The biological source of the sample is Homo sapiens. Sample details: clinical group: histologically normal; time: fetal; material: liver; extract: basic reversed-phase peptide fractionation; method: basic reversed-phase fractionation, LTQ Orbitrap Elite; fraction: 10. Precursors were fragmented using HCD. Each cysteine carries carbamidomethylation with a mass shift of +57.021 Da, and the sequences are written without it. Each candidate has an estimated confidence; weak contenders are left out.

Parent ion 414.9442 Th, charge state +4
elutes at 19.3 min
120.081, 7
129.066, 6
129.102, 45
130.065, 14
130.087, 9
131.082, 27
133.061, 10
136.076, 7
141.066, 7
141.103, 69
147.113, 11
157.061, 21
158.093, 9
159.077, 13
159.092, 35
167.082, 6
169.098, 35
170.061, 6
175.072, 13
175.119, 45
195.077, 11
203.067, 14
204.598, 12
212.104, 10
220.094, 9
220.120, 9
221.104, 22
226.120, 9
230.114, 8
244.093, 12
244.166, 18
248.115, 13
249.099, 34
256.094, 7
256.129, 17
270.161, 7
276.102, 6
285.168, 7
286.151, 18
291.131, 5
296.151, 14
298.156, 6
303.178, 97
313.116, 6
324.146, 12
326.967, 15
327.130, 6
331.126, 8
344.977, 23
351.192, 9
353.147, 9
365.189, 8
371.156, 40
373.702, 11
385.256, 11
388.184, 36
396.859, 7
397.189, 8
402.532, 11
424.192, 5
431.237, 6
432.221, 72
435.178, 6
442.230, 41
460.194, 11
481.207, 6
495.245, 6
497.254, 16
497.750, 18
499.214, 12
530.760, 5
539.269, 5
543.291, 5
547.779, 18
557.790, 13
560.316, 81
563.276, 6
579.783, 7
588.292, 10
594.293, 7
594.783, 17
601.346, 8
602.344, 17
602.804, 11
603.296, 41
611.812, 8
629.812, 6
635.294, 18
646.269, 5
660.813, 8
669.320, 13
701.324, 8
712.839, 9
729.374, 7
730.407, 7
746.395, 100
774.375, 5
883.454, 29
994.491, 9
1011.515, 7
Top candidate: PASDQM[+15.9949]QHWKEQR
Confidence: 99%
Share of listed intensity explained: 60% | Bonds covered: 11 of 12 | Protein's organism: Homo sapiens | Precursor neutral mass: 1655.748 Da | Residues whose order the peaks leave open: P1-A2
Ion assignments: y5 746.395; y2 303.178; y4 560.316; y3 432.221; a2 141.103; y1 175.119; y6²⁺ 442.230; b4 371.156; immonium W 159.092; b2 169.098; y6 883.454; int(AS-CO) 131.082; y7-NH3²⁺ 497.750; y2-NH3 286.151; y8-CH4SO²⁺ 547.779; y9-NH3²⁺ 635.294; b3 256.129; y7-H2O²⁺ 497.254; int(HW-CO) 296.151; int(SD) 203.067; int(AS) 159.077; y10-CH4SO²⁺ 669.320; int(SD-CO) 175.072; b5 499.214; int(DQ) 244.093; int(HW) 324.146; y5²⁺ 373.702; y7-NH3 994.491; b4-H2O 353.147; y1-NH3 158.093; y5-NH3²⁺ 365.189; y10²⁺ 701.324; int(SDQ) 331.126; y5-NH3 729.374; y8²⁺ 579.783; y2-H2O 285.168; int(AS-H2O) 141.066; y7 1011.515; b5-H2O 481.207; int(QM[+15.9949]) 276.102; int(SDQ-H2O) 313.116; y4-NH3 543.291